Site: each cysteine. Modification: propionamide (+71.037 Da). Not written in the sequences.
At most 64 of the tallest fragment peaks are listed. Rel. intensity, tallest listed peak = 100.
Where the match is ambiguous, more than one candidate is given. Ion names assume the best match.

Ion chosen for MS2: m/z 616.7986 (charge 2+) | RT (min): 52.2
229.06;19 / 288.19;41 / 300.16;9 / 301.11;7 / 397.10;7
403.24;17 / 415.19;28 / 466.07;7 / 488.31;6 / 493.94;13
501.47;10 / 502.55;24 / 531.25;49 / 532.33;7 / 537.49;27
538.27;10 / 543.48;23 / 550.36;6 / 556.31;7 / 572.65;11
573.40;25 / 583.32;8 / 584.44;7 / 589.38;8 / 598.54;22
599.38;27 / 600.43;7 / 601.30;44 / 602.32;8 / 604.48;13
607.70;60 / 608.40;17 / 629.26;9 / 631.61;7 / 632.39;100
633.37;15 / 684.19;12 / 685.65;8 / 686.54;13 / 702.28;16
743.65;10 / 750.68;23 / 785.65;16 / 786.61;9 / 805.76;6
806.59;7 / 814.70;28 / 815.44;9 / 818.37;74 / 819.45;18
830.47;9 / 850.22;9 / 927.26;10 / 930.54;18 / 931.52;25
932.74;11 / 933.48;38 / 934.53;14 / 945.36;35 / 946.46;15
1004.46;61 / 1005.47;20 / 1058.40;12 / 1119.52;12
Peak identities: 288.19: y2 | 403.24: y3 | 531.25: y4 | 632.39: y5 | 818.37: y6 | 933.48: y7 | 1004.46: y8 | 1119.52: y9 | 229.06: b2 | 300.16: b3 | 415.19: b4 | 601.30: b5 | 702.28: b6 | 830.47: b7 | 945.36: b8 | 1058.40: b9 | 397.10: b4-H2O | 583.32: b5-H2O | 684.19: b6-H2O | 607.70: precursor-H2O++ | 532.33: y4 M+1 | 602.32: b5 M+1 | 633.37: y5 M+1 | 819.45: y6 M+1 | 934.53: y7 M+1 | 946.46: b8 M+1 | 1005.47: y8 M+1
Possible identities:
* LDADWTQDLR [0.99]
Modified residues: none; Monoisotopic mass: 1231.5833 Da; Precursor mass error: -0.5 ppm; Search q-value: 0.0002; Residues the ladder does not order: none

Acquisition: The sample: run type: fraction series; organism: Methanosaeta and Candidatus Velamenicoccus archaeovorus (enrichment culture); material: cells; medium: methanogenic medium with limonene as carbon source; extract: 10 000 S pellet (10kS cells); fraction: gel slice 04. Enzyme used for proteolysis: trypsin. Instrument used: LTQ Orbitrap Velos. Fragmentation used: CID. Fragment tolerance: 0.5 m/z.